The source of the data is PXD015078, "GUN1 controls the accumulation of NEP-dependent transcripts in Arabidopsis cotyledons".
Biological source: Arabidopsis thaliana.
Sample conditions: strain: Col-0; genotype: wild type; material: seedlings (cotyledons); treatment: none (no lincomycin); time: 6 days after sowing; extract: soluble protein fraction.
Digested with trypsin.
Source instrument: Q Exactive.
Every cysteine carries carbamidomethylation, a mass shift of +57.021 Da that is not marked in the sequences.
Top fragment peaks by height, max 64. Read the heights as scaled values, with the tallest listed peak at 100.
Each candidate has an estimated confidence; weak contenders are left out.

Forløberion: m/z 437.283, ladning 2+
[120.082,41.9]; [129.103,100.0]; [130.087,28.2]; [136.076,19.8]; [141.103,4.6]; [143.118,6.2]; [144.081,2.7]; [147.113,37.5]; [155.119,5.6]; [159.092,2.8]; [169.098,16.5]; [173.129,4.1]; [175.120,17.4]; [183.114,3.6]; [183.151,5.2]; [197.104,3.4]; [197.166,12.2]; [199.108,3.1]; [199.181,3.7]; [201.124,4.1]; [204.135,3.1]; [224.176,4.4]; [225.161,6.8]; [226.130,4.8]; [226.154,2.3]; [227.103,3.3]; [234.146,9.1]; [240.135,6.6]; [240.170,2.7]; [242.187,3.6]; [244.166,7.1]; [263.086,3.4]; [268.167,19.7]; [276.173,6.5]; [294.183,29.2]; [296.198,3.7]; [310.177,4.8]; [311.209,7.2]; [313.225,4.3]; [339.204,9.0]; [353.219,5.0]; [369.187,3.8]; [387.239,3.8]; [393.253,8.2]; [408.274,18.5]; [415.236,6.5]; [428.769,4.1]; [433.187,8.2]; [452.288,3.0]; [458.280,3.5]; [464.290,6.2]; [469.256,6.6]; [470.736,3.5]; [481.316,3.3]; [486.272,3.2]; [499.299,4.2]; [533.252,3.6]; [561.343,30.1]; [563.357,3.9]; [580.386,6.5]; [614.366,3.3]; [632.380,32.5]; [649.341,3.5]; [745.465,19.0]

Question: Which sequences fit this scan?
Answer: KLAPAVFK (99%)

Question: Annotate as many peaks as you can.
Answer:
147.113	y1
294.183	y2
393.253	y3
464.290	y4
561.343	y5
632.380	y6
745.465	y7
242.187	b2
313.225	b3
481.316	b5
580.386	b6
129.103	y1-H2O
130.087	y1-NH3
276.173	y2-H2O
224.176	b2-H2O
225.161	b2-NH3
296.198	b3-NH3
563.357	b6-NH3
428.769	parent-NH3^2
141.103	int AP-CO
169.098	int AP
240.135	int APA
268.167	int PAV
339.204	int APAV
353.219	int LAPA
415.236	int PAVF
120.082	imm. F

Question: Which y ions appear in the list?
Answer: y1, y2, y3, y4, y5, y6 and y7.

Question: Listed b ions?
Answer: b2, b3, b5 and b6.